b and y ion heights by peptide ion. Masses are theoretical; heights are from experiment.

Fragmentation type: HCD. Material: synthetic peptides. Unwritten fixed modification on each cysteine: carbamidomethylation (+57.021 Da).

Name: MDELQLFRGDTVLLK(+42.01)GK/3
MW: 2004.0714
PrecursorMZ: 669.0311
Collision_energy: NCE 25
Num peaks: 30
147.113 1 y1
204.134 3 y2
247.075 26 b2
350.242 1 y6++
374.240 5 y3
376.117 27 b3
487.324 11 y4
489.201 10 b4
517.260 5 b8++
564.840 15 y10++
600.408 14 y5
603.285 5 b10++
617.260 5 b5
638.375 41 y11++
653.808 7 b11++
694.917 55 y12++
699.476 7 y6
703.343 6 b12++
730.344 4 b6
758.946 90 y13++
759.885 2 b13++
800.524 5 y7
815.488 56 y14++
816.427 1 b14++
877.412 1 b7
880.009 77 y15++
937.523 100 y16++
972.572 5 y9
1090.535 1 b9
1306.610 2 b11

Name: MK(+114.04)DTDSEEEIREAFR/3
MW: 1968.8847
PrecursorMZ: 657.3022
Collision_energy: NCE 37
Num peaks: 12
175.119 43 y1
374.186 6 b2
393.224 8 y3
396.230 22 y6++
460.751 5 y7++
522.267 10 y4
525.272 15 y8++
633.310 64 y10++
690.823 20 y11++
741.347 75 y12++
798.860 100 y13++
919.929 12 y14++

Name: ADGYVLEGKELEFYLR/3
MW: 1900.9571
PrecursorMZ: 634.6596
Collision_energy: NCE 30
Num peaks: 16
175.119 4 y1
187.071 30 b2
244.093 18 b3
407.156 11 b4
506.225 4 b5
577.814 32 y9++
642.335 40 y10++
698.877 100 y11++
748.411 86 y12++
829.943 12 y13++
858.454 42 y14++
915.967 15 y15++
1097.599 4 y8
1154.620 30 y9
1283.663 20 y10
1396.747 6 y11

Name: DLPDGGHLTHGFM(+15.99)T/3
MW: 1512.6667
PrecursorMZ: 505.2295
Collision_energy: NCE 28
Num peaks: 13
120.066 7 y1
229.118 19 b2
267.101 8 y2
414.169 1 y3
471.191 2 y4
480.224 1 y8++
537.245 8 y10++
594.759 9 y11++
608.250 3 y5
643.285 100 y12++
709.297 3 y6
822.381 2 y7
1073.483 1 y10

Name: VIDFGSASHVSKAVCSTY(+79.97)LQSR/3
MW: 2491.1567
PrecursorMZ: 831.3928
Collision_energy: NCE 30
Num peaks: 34
175.119 9 y1
213.160 27 b2
262.151 4 y2
328.187 44 b3
390.210 3 y3
475.255 3 b4
503.294 7 y4
532.277 2 b5
547.720 11 y8++
650.338 8 b13++
690.346 2 b7
696.821 5 y11++
740.337 11 y12++
746.323 11 y5
789.871 9 y13++
847.371 13 y6
858.400 16 y14++
901.916 26 y15++
914.437 4 b9
934.403 28 y7
937.435 20 y16++
980.951 18 y17++
1009.462 65 y18++
1013.505 8 b10
1082.996 42 y19++
1094.434 28 y8
1100.537 11 b11
1140.509 100 y20++
1193.502 13 y9
1197.051 5 y21++
1228.632 4 b12
1264.539 12 y10
1479.666 10 y12
1578.735 4 y13

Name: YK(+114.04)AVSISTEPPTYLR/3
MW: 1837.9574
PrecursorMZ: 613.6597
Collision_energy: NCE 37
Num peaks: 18
136.074 8 imm Y
175.119 11 y1
288.203 2 y2
325.187 14 y5++
373.713 27 y6++
406.208 5 b2
451.266 6 y3
477.246 6 b3
552.314 10 y4
576.314 8 b4
632.333 6 y11++
649.367 54 y5
663.346 19 b5
746.420 100 y6
776.430 7 b6
875.462 5 y7
976.510 3 y8
1063.542 3 y9